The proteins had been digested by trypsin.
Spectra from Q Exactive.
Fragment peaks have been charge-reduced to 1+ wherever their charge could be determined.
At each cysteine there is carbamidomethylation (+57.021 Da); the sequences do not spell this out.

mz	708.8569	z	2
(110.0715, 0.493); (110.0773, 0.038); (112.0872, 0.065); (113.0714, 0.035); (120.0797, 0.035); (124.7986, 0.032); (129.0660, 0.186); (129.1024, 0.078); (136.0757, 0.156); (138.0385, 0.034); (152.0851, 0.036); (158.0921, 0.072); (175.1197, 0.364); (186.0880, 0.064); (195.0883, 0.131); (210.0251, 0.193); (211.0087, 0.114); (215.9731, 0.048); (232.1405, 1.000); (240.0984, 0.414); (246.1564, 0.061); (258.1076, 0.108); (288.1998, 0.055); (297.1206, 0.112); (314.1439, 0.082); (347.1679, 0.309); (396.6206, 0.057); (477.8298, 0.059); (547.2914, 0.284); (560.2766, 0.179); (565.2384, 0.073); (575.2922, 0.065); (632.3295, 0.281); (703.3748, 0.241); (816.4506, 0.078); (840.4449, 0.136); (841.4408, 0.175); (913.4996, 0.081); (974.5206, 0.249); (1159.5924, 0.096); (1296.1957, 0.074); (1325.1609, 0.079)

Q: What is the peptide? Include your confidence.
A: EQGQGTIASQELR 0.99

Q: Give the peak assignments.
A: y_1 (175.1197); y_2 (288.1998); y_5 (632.3295); y_6 (703.3748); y_7 (816.4506); y_9 (974.5206); y_11 (1159.5924); b_2 (258.1076); y_1-NH3 (158.0921); b_2-H2O (240.0984); b_3-H2O (297.1206); QGQ internal (314.1439); imm(R-NH3) (112.0872)

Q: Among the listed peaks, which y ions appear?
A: y1, y2, y5, y6, y7, y9 and y11.

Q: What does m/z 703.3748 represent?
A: The peak at m/z 703.3748 is y_6: the last 6 residues (ASQELR), charge 1+.